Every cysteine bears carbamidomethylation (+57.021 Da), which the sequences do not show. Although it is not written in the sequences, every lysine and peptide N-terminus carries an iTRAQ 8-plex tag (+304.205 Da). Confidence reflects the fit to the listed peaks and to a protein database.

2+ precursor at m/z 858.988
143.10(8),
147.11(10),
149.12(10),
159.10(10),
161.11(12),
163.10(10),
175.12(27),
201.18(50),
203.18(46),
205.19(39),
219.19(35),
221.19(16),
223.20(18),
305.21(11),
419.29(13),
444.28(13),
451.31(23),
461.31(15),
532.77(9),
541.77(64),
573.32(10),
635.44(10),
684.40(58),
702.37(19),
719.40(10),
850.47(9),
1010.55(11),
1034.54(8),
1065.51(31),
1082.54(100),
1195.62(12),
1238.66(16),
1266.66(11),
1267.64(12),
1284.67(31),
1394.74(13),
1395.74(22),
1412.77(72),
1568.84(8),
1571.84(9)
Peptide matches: {"REEFTDLAK": "98%"}
Modified residues: only the fixed ones
Chemical formula: C62[13C]14H125N19[15N]2O23
Bond coverage: 5 of 8
From protein: Elongation factor Ts, chloroplastic (tsf, Q9TK50)
Location: 89-97
Protein's organism: Phaeodactylum tricornutum
Measured neutral mass: 1715.961 Da
Interpreted peaks: y1 = 451.31, b1 = 461.31, b6-H2O 2+ = 532.77, b6 2+ = 541.77, b2-NH3 = 573.32, y3 = 635.44, b3-NH3 = 702.37, b3 = 719.40, precursor-NH3 2+ = 850.47, b6-NH3 = 1065.51, b6 = 1082.54, b7 = 1195.62, y8-H2O = 1238.66, b8 = 1266.66

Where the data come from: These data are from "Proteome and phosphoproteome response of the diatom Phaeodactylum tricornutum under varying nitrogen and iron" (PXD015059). The sample analysed here came from Phaeodactylum tricornutum. Sample conditions: material: cells. enzyme=trypsin. Data were collected on LTQ Orbitrap Velos.